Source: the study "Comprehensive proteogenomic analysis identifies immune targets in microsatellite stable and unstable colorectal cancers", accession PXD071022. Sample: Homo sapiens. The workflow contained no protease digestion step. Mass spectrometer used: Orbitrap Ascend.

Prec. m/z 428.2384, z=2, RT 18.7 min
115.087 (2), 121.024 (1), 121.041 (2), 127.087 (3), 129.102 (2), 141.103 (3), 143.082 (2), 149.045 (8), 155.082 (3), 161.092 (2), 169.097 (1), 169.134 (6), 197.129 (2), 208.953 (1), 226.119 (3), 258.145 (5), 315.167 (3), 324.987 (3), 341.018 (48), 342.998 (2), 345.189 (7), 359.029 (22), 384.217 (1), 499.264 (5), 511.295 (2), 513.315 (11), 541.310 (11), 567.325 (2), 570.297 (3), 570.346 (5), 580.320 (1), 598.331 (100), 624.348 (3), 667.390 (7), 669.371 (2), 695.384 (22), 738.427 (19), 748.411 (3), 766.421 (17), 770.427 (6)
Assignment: STRPVGPAA
Match confidence: 99%
Lower-ranked matches: -
Modified residues: none
Molecular formula: C36H62N12O12
Monoisotopic mass: 854.4610 Da
Precursor error: +1.4 ppm
Bonds covered: 6 of 8
Organism: Homo sapiens
Neutral mass: 854.462 Da
Order not fixed by the main ion series: S1-T2, P4-V5
Fragment matches: {"internal-GP-CO": 127.087, "internal-PA-CO": 141.103, "y2-H2O": 143.082, "internal-GP": 155.082, "y2": 161.092, "internal-PA": 169.097, "internal-PV-CO": 169.134, "internal-PV": 197.129, "internal-GPA": 226.119, "y3": 258.145, "y4": 315.167, "b3": 345.189, "a5": 513.315, "b5": 541.310, "b6-H2O": 580.320, "b6": 598.331, "y7": 667.390, "b7": 695.384, "a8": 738.427, "b8-H2O": 748.411, "b8": 766.421}